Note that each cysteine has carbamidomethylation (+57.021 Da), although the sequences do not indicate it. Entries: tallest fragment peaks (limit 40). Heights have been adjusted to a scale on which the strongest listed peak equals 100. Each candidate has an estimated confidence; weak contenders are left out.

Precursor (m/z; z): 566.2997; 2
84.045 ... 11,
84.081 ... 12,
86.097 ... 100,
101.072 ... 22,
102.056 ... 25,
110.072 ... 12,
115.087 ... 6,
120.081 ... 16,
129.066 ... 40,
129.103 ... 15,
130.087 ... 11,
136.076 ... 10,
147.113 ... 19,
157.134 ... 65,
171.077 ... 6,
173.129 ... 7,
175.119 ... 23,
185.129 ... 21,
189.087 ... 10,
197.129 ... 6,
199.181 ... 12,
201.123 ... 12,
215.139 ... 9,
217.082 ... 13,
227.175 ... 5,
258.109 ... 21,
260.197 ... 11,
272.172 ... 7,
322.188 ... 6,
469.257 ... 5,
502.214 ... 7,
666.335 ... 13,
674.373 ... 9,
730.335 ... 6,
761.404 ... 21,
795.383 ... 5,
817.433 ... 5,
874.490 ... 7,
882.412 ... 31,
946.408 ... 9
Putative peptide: GAELSGEDLLK
Match probability: 99%
Chemical formula: C48H82N12O19; Theoretical neutral mass: 1130.5819 Da; Precursor error: +2.6 ppm; Intensity explained: 50%; Measured neutral mass: 1130.585 Da; Residues whose order the peaks leave open: G1-A2, G6-L9
Explained peaks:
84.045 ... 11 (immonium E-H2O),
84.081 ... 12 (immonium K-NH3),
86.097 ... 100 (immonium L/I),
101.072 ... 22 (a2),
102.056 ... 25 (immonium E),
110.072 ... 12 (?),
115.087 ... 6 (?),
120.081 ... 16 (?),
129.066 ... 40 (b2),
129.103 ... 15 (y1-H2O),
130.087 ... 11 (y1-NH3),
136.076 ... 10 (?),
147.113 ... 19 (y1),
157.134 ... 65 (?),
171.077 ... 6 (?),
173.129 ... 7 (?),
175.119 ... 23 (?),
185.129 ... 21 (?),
189.087 ... 10 (?),
197.129 ... 6 (?),
199.181 ... 12 (?),
201.123 ... 12 (?),
215.139 ... 9 (?),
217.082 ... 13 (?),
227.175 ... 5 (?),
258.109 ... 21 (b3),
260.197 ... 11 (y2),
272.172 ... 7 (?),
322.188 ... 6 (?),
469.257 ... 5 (?),
502.214 ... 7 (?),
666.335 ... 13 (?),
674.373 ... 9 (y6),
730.335 ... 6 (?),
761.404 ... 21 (y7),
795.383 ... 5 (?),
817.433 ... 5 (?),
874.490 ... 7 (y8),
882.412 ... 31 (?),
946.408 ... 9 (?)

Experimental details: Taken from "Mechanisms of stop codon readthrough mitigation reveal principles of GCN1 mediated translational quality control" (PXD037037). Species listed for the study: Caenorhabditis elegans and Homo sapiens. The peptides result from digestion with trypsin. Instrument: Q Exactive HF, HCD.